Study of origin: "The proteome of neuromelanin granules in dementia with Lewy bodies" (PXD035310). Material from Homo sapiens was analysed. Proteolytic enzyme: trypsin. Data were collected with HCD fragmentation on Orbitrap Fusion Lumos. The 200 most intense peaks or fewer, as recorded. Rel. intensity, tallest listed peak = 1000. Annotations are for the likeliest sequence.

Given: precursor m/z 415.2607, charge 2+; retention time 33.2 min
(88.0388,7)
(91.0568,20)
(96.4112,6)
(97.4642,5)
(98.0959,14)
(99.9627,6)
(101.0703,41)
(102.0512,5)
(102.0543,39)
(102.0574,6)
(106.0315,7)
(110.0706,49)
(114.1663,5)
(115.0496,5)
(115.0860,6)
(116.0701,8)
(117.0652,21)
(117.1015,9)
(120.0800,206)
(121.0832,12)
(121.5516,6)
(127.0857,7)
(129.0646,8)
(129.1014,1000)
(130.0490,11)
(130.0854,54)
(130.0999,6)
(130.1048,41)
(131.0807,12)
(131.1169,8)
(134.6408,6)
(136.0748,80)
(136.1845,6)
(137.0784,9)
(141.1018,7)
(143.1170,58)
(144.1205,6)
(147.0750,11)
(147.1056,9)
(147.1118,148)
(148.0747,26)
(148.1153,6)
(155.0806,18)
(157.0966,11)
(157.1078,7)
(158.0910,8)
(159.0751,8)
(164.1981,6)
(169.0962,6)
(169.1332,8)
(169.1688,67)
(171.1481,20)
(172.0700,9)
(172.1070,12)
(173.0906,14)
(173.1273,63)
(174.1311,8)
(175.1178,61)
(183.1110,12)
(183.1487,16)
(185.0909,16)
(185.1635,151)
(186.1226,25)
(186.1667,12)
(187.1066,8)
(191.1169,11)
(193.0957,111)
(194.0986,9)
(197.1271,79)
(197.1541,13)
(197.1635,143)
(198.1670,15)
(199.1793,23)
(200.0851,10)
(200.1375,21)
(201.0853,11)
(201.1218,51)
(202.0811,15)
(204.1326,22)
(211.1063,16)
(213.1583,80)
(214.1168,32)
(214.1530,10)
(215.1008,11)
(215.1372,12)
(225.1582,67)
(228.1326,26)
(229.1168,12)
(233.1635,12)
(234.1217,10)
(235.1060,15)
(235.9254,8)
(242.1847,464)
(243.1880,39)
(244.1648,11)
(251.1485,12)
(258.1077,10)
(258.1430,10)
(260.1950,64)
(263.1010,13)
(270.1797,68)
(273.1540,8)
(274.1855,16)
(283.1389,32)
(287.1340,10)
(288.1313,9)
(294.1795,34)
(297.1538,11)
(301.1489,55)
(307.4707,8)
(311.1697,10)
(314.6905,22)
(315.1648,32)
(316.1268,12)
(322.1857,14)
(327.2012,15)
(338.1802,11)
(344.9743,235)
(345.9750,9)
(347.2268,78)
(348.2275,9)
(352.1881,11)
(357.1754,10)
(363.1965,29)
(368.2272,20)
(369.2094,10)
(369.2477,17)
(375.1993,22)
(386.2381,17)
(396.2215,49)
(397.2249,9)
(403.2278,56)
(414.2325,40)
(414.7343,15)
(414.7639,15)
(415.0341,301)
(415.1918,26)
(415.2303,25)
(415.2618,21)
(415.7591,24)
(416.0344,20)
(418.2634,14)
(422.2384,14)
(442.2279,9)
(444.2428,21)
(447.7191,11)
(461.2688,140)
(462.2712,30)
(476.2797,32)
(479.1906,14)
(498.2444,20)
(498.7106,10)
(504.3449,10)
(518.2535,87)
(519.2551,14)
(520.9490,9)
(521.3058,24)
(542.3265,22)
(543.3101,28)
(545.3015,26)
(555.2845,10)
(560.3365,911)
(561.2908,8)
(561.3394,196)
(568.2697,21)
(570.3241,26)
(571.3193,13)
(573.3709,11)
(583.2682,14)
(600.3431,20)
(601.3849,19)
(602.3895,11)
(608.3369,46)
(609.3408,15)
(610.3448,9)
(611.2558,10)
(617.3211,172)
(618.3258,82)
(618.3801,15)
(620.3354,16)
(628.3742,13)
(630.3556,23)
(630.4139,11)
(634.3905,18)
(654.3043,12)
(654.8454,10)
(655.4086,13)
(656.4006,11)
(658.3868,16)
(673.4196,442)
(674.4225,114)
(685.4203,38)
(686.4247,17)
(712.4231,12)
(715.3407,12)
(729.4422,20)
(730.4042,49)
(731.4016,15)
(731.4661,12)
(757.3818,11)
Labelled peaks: 129.1014 (a1), 560.3365 (y5), 242.1847 (a2), 673.4196 (y6), 561.3394 (y5 13C), 185.1635 (int. IV-28), 147.1118 (y1), 461.2688 (y4), 674.4225 (y6 13C), 213.1583 (int. IV), 347.2268 (y3), 270.1797 (b2), 260.1950 (y2), 173.1273 (int. SL-28), 301.1489 (int. VNS), 130.0854 (y1-17), 201.1218 (int. SL), 414.2325 (int. IVNS), 243.1880 (a2 13C), 283.1389 (int. VNS-18), 214.1168 (int. VN), 315.1648 (int. NSL), 462.2712 (y4 13C), 543.3101 (y5-17), 570.3241 (b5), 186.1226 (int. VN-28), 542.3265 (y5-18), 444.2428 (y4-17), 369.2477 (b3), 202.0811 (int. NS), 327.2012 (int. IVN), 655.4086 (y6-18), 186.1667 (int. IV-28 13C), 183.1110 (int. SL-18), 157.0966 (b1), 297.1538 (int. NSL-18), 348.2275 (y3 13C), 174.1311 (int. SL-28 13C), 148.1153 (y1 13C)
Match: [+57.0215]-VIVNSLK [85%] / something else [15%]
PTMs: carbamidomethylation on the N-terminus
Molecular formula: C37H68N10O11
Calculated monoisotopic mass: 828.5069 Da
Mass error: -0.1 ppm
Intensity explained: 53%
Source protein: Acid ceramidase (ASAH1, Q13510)
Position in protein: 75-81
Species: Homo sapiens
Neutral mass: 828.507 Da